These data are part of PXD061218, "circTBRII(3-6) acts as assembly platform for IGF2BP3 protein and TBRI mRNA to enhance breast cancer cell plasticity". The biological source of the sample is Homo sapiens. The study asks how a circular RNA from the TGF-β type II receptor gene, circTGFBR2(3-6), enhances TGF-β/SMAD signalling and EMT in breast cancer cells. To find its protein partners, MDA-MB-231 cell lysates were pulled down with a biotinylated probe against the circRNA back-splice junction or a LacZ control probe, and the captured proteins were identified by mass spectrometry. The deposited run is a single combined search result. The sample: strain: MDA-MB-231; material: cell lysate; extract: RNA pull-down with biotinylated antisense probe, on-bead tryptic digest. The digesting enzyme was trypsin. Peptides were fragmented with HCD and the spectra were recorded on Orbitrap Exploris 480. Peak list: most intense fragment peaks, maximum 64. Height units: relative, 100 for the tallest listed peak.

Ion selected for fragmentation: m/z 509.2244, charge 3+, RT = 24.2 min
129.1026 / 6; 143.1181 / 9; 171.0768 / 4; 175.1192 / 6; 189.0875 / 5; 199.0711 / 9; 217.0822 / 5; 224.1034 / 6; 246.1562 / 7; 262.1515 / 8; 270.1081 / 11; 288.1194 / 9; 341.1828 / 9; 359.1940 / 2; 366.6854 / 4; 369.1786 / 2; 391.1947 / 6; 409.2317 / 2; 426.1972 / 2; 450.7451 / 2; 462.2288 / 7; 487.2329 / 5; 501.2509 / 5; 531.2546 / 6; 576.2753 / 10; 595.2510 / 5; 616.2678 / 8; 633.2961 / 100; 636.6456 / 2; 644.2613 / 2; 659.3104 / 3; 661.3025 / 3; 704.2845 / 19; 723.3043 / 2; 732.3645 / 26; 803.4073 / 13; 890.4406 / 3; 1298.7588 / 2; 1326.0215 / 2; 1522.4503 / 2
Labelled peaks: y1 at 175.1192, y2 at 246.1562, y5 at 595.2510, y6 at 723.3043, b6 at 704.2845, y5-CH4SO at 531.2546, y6-CH4SO at 659.3104
Peptide candidates: {"SRSEEDVQSM[+15.9949]DAR": "strong"}
Modifications: oxidation on M10
Chemical formula: C57H96N20O27S
Monoisotopic mass: 1524.6474 Da
Explained intensity: 14%
Bond coverage: 5 of 12
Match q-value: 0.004
Residues whose order the peaks leave open: S1-D6, S9-D11